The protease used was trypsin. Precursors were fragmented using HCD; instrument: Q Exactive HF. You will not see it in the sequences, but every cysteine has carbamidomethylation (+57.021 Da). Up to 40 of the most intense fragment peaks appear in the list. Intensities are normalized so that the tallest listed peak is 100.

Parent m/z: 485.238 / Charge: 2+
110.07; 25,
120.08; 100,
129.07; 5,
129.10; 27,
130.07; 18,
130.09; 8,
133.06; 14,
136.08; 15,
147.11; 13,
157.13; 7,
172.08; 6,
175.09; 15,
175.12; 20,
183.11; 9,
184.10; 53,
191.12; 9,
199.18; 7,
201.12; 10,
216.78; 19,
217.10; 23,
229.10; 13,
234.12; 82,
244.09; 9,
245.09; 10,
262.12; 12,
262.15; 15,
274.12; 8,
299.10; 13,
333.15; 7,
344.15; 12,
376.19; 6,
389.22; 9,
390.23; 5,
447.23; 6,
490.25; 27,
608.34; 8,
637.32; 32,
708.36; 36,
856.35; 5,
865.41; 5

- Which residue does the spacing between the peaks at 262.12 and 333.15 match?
  Observed difference: 71.03. Matching residue: alanine (A). Residue mass: 71.04.

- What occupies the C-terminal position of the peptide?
  Lysine, K.

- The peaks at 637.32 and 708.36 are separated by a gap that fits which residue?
  The residue mass of alanine (A) is 71.04, which matches the gap of 71.04.

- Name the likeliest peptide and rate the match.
  1) NFAFK(+100.02)DK (prob. 0.90)

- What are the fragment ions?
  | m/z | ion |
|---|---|
| 120.08 | imm. F |
| 234.12 | a2 |
| 708.36 | y5 |
| 637.32 | y4 |
| 129.10 | y1-H2O |
| 490.25 | y3 |
| 147.11 | y1 |
| 262.12 | b2 |
| 344.15 | int(K(+100.02)D) |
| 245.09 | b2-NH3 |
| 130.09 | y1-NH3 |
| 333.15 | b3 |
| 376.19 | int(FK(+100.02)) |
| 447.23 | int(AFK(+100.02)) |